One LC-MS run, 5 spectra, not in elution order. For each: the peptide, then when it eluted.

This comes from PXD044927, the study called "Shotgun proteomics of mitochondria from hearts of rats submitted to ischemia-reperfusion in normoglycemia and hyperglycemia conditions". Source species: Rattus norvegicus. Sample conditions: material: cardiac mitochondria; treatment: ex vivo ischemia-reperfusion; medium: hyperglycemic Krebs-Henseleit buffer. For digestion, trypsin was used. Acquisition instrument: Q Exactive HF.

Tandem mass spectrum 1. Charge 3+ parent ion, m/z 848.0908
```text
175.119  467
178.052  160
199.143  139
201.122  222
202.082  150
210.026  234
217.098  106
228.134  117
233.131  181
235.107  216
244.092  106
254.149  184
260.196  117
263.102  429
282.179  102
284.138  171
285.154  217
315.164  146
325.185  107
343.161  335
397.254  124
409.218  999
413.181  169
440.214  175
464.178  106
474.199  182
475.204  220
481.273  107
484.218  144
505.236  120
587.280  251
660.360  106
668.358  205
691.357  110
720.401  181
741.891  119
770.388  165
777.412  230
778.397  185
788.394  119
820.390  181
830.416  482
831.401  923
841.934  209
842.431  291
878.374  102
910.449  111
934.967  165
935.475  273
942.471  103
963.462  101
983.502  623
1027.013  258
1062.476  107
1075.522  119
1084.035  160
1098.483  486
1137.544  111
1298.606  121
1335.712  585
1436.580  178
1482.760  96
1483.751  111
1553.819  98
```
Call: FDLNSPWEAFPAYRQPPEHLK (0.99)
Identified fragments: 235.107 a2; 260.196 y2; 263.102 b2; 315.164 int. LNS; 343.161 int. DLN; 397.254 y3; 413.181 int. PWE; 484.218 int. PWEA; 668.358 y11^2; 720.401 y6; 741.891 y12^2; 777.412 y13^2; 841.934 y14^2; 842.431 y14^2 isotope; 934.967 y15^2; 935.475 y15^2 isotope; 983.502 y16^2; 1027.013 y17^2; 1075.522 y18-NH3^2; 1084.035 y18^2; 1335.712 y11; 1553.819 y13
RT (min): 69.2

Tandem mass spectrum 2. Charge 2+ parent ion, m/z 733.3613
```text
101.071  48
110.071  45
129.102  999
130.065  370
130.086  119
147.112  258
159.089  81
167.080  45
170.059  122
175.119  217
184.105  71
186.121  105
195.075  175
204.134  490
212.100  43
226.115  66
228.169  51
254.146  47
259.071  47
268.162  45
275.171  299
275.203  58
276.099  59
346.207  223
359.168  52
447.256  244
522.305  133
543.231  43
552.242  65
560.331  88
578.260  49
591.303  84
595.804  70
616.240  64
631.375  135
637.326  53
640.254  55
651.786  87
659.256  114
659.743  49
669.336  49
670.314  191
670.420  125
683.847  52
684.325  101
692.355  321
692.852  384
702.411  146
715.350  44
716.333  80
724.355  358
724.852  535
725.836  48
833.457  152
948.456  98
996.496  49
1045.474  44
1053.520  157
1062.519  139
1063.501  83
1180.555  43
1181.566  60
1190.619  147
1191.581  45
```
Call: QM(+15.99)KNDMAALTAAGK (0.99)
Identified fragments: 101.071 a1; 129.102 y1-H2O; 130.086 y1-NH3; 147.112 y1; 186.121 y2-H2O; 204.134 y2; 259.071 b2-NH3; 275.171 y3; 276.099 b2; 346.207 y4; 447.256 y5; 552.242 b10-NH3^2; 560.331 y6; 595.804 y12^2; 616.240 b5-NH3; 631.375 y7; 637.326 y13-CH4SO^2; 651.786 b13-NH3^2; 669.336 y13^2; 702.411 y8; 724.355 precursor-H2O^2; 724.852 precursor-NH3^2; 833.457 y9; 1062.519 y11; 1190.619 y12
RT (min): 22.3

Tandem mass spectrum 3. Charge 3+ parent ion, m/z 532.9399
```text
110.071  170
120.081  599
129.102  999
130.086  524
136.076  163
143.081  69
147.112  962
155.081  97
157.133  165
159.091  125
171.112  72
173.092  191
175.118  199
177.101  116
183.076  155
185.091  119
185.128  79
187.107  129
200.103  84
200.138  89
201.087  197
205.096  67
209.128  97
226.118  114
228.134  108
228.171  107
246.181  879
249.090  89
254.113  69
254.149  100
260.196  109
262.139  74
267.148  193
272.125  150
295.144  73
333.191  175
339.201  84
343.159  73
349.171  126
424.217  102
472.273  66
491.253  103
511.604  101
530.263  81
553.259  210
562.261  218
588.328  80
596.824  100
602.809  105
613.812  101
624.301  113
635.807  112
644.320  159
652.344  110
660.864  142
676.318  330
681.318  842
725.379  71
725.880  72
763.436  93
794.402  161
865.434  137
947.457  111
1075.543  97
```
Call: M(+15.99)EKDRFSVNLDVK (0.99)
Identified fragments: 120.081 immonium F; 129.102 y1-H2O; 130.086 y1-NH3; 147.112 y1; 228.171 y2-H2O; 246.181 y2; 249.090 a2; 343.159 int. NLD; 511.604 precursor-CH4SO^3; 553.259 b9-H2O^2; 562.261 b9^2; 588.328 y5; 596.824 y10^2; 652.344 y11-NH3^2; 660.864 y11^2; 676.318 b5; 725.379 y12^2; 725.880 y12^2 isotope
RT (min): 33.8

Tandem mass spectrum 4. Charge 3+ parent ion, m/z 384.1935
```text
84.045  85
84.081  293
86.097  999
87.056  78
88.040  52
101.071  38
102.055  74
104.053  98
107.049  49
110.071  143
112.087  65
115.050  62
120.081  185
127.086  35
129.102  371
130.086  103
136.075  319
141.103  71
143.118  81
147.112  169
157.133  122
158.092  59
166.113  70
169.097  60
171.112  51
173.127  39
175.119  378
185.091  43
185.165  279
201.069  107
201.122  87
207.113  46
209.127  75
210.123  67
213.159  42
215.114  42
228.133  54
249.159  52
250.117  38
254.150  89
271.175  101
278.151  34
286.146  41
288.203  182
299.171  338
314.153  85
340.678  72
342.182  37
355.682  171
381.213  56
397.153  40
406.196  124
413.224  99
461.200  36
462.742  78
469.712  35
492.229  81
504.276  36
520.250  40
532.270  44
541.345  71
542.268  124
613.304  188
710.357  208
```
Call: VLC(+125.05)PAETHR (0.99)
Identified fragments: 84.045 immonium E-H2O; 86.097 immonium L/I; 102.055 immonium E; 110.071 immonium H; 112.087 immonium R-NH3; 158.092 y1-NH3; 175.119 y1; 185.165 a2; 213.159 b2; 355.682 y6^2; 397.153 int. C(+125.05)PA; 413.224 y3; 461.200 y7-NH3^2; 469.712 y7^2; 542.268 y4; 613.304 y5; 710.357 y6
RT (min): 23.9

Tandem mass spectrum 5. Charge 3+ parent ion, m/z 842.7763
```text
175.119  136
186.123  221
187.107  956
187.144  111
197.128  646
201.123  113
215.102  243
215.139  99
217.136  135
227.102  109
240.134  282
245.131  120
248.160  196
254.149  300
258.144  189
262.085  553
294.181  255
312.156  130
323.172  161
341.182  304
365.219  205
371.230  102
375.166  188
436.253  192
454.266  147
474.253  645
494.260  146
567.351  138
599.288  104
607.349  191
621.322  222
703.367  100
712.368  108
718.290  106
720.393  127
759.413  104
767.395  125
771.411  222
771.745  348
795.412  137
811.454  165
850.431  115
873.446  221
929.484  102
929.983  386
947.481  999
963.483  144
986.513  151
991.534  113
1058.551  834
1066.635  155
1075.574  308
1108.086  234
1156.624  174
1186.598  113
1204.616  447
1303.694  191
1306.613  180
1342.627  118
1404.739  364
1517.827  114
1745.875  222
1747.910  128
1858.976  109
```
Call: DVPVGSIIC(+125.05)ITVEKPQDIEAFK (0.99)
Identified fragments: 187.107 a2; 187.144 int. IT-CO; 197.128 int. VP; 201.123 int. SI; 215.102 b2; 215.139 int. IT; 240.134 int. EK-H2O; 254.149 int. PVG; 258.144 int. EK; 294.181 y2; 312.156 b3; 341.182 int. PVGS; 365.219 y3; 371.230 int. GSII; 454.266 int. VEKP; 474.253 y8^2; 494.260 y4; 567.351 int. PVGSII; 607.349 y5; 759.413 y13^2; 771.411 y20^3; 771.745 y20^3 isotope; 850.431 y7; 873.446 y14^2; 929.484 y8-H2O; 929.983 y15^2; 947.481 y8; 986.513 y16^2; 1058.551 y18^2; 1075.574 y9; 1108.086 y19^2; 1156.624 y20^2; 1186.598 y10-H2O; 1204.616 y10; 1303.694 y11; 1404.739 y12; 1517.827 y13; 1745.875 y14; 1858.976 y15
Probable second peptide in the scan: NM(+15.99)IPFDQM(+15.99)TIDDLNEVFPETK [z=3] - 248.160 y2; 262.085 b2; 621.322 y5; 720.393 y6; 963.483 y8; 1306.613 y11
RT (min): 82.9